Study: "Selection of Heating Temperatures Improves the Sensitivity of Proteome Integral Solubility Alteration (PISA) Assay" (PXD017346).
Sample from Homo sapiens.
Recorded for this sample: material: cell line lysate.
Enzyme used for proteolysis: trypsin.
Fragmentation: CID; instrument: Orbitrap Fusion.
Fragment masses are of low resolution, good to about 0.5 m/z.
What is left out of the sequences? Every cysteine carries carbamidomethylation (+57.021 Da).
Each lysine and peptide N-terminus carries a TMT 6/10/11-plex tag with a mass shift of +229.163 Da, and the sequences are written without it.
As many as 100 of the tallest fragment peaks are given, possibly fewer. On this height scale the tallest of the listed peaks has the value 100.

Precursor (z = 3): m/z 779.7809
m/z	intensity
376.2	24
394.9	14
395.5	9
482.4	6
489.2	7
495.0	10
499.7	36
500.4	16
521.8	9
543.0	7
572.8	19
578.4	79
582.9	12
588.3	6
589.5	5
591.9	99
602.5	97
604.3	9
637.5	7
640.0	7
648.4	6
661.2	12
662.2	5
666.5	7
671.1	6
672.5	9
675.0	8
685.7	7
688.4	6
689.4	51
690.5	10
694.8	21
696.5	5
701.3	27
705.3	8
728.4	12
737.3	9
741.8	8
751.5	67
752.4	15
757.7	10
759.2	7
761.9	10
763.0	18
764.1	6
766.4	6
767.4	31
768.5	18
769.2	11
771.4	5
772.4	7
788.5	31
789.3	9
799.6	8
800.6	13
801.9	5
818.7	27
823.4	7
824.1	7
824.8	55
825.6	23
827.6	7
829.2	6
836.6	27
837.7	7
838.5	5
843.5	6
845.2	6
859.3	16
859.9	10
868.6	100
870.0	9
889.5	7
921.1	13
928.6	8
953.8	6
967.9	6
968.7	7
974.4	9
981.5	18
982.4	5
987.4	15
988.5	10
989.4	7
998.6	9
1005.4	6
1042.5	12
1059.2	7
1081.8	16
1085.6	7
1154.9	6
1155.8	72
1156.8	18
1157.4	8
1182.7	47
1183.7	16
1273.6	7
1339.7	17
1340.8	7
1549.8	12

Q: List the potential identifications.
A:
* VLGNWENLPSPISPDIK (near certain, 99%)

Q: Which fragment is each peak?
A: 376.2: y1, 394.9: y5^2, 499.7: b3 or y7^2, 578.4: b8^2, 582.9: y9-H2O^2, 591.9: y9^2, 604.3: y3, 648.4: y10^2, 701.3: y4, 705.3: y11^2, 788.5: y5, 799.6: b5, 928.6: b6, 981.5: b16^2 or y7-NH3, 998.6: y7, 1005.4: y16^2, 1042.5: b7, 1085.6: y8, 1155.8: b8, 1156.8: b8 iso1, 1182.7: y9, 1183.7: y9 iso1, 1339.7: b10, 1340.8: b10 iso1, 1549.8: b12

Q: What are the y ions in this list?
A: y1, y3, y4, y5, y7, y8, y9, y10, y11 and y16.

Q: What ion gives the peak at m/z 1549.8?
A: m/z 1549.8 corresponds to b12, i.e. the first 12 residues (VLGNWENLPSPI), charge 1+.

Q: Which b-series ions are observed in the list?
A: b5, b6, b7, b8, b10 and b12.

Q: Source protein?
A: SCY1-like protein 2 (SCYL2, Q6P3W7), residues 129 to 145.